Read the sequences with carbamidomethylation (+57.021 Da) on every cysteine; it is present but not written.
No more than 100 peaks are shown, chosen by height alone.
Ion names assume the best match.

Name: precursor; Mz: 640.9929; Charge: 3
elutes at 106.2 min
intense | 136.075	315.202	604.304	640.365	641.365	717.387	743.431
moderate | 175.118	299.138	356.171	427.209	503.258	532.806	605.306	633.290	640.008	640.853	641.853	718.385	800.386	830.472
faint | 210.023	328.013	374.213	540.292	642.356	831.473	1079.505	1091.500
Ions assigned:
136.075 → immonium Y
175.118 → y1
374.213 → y3
503.258 → y4
604.304 → y5
605.306 → y5 isotope
717.387 → y6
718.385 → y6 isotope
830.472 → y7
831.473 → y7 isotope
1091.500 → b9
Peptide: LDKADYQEQLITEQAR [90%]
Chemical formula: C82H133N23O30
Precursor error: -1.0 ppm
Intensity explained: 40%
Bonds covered: 6 of 15
Source protein: Polyphosphate kinase-2-related domain-containing protein (PP_1752, Q88M23)
Position in protein: 269-284
Protein's organism: Pseudomonas putida

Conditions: Sample from Pseudomonas putida KT2440. Recorded for this sample: strain: PaW85 (KT2440 isogenic); material: whole cells; genotype: truA deletion; medium: M9 glucose + casamino acids; time: mid-log phase. Proteolysis was carried out with trypsin. Instrument = LTQ Orbitrap XL.